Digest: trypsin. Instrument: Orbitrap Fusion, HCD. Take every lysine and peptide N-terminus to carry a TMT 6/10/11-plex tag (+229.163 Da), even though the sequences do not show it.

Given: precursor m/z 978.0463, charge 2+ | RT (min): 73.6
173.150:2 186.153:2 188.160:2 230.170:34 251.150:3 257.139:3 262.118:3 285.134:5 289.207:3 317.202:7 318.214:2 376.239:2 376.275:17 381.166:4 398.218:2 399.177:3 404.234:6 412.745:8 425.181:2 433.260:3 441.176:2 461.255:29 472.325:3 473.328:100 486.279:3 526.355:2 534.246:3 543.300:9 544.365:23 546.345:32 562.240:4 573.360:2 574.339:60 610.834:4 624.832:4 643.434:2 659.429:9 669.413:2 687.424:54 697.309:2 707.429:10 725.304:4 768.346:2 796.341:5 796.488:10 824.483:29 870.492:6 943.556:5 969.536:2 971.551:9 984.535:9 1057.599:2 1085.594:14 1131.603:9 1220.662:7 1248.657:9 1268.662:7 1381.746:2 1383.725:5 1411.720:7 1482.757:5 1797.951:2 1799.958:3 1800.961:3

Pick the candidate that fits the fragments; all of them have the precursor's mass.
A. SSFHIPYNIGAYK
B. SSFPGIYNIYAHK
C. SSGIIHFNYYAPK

(C)

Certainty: near certain, 99%
Fragment assignments: {"230.17": "cleaved tag", "251.15": "internal-IH", "257.14": "internal-HF-CO", "262.12": "internal-FN", "285.13": "internal-HF", "289.21": "a1", "317.20": "b1", "376.24": "a2", "376.28": "y1", "398.22": "internal-IHF", "399.18": "internal-HFN", "404.23": "b2", "412.75": "b6++", "425.18": "internal-FNY", "433.26": "a3", "441.18": "internal-NYY", "461.26": "b3", "473.33": "y2", "486.28": "b7++", "526.36": "y3-H2O", "543.30": "b8++", "544.37": "y3", "546.35": "a4", "562.24": "internal-HFNY", "574.34": "b4", "624.83": "b9++", "659.43": "a5", "669.41": "b5-H2O", "687.42": "b5", "707.43": "y4", "796.49": "a6", "824.48": "b6", "870.49": "y5", "943.56": "a7", "969.54": "prec-NH3++", "971.55": "b7", "984.54": "y6", "1057.60": "a8", "1085.59": "b8", "1131.60": "y7", "1220.66": "a9", "1248.66": "b9", "1268.66": "y8", "1381.75": "y9", "1383.73": "a10", "1411.72": "b10", "1482.76": "b11"}